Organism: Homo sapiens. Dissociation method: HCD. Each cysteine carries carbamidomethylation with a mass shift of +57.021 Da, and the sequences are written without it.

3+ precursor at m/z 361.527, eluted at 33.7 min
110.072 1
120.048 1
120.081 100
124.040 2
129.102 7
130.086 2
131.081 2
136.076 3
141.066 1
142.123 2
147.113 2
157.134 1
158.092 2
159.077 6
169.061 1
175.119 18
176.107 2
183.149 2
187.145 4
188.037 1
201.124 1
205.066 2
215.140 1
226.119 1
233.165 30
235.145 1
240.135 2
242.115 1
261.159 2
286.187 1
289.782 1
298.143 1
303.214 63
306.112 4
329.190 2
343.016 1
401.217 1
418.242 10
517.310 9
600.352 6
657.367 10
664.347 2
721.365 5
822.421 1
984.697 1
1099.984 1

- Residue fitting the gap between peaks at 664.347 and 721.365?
  The two peaks differ by 57.018; this matches glycine (G), residue mass 57.021.

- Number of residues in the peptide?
  A total of 9 residues.

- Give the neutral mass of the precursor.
  Subtract 1.00728 from the m/z and multiply the result by 3: 1081.559 Da.

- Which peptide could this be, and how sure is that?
  FLTGM(ox)VDKR [near certain, 99%]

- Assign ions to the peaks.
  - y1, 175.119
- y2, 303.214
- y3, 418.242
- y4, 517.310
- y5, 664.347
- y6, 721.365
- y7, 822.421
- b2, 261.159
- y1-NH3, 158.092
- y2-NH3, 286.187
- y6-CH4SO, 657.367
- b4-H2O, 401.217
- a2, 233.165
- int(TG-CO), 131.081
- int(TG-H2O), 141.066
- int(TG), 159.077
- int(LT-CO), 187.145
- int(GM(ox)), 205.066
- int(LT), 215.140
- int(TGM(ox)), 306.112
- F immonium, 120.081

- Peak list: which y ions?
  y1, y2, y3, y4, y5, y6 and y7.

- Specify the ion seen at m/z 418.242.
  m/z: 418.242 | Ion: y3 | Description: the last 3 residues (DKR), charge 1+

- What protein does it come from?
  Eukaryotic peptide chain release factor GTP-binding subunit ERF3B (GSPT2, Q8IYD1), residues 225 to 233.